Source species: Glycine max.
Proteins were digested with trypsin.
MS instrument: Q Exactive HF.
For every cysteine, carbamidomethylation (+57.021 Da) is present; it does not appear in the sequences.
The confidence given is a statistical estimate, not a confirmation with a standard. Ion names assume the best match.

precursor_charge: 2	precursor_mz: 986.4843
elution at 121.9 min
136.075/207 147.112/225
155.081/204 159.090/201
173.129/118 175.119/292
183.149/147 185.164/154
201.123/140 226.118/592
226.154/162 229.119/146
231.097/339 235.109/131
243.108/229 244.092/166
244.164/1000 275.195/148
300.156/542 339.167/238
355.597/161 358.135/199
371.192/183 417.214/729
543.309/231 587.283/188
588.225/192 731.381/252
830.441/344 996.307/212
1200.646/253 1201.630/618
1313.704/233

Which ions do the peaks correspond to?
[(147.11, "y1"), (244.16, "y2"), (543.31, "y5"), (731.38, "y7"), (830.44, "y8"), (1313.70, "y13"), (231.10, "b2"), (588.23, "b5"), (226.15, "y2-H2O"), (300.16, "int DAI"), (358.14, "int NQD"), (371.19, "int AIDA")]

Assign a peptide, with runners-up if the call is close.
TENQDAIDAAIVGMLADPK
Confidence: 99%
Alternatives: nothing close

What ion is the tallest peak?
m/z 244.164: y2, the last 2 residues (PK), charge 1+.

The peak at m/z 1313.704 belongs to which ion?
The m/z 1313.704 peak is y13, meaning the last 13 residues (IDAAIVGMLADPK), charge 1+.

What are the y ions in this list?
y1, y2, y5, y7, y8 and y13.

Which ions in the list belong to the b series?
b2 and b5.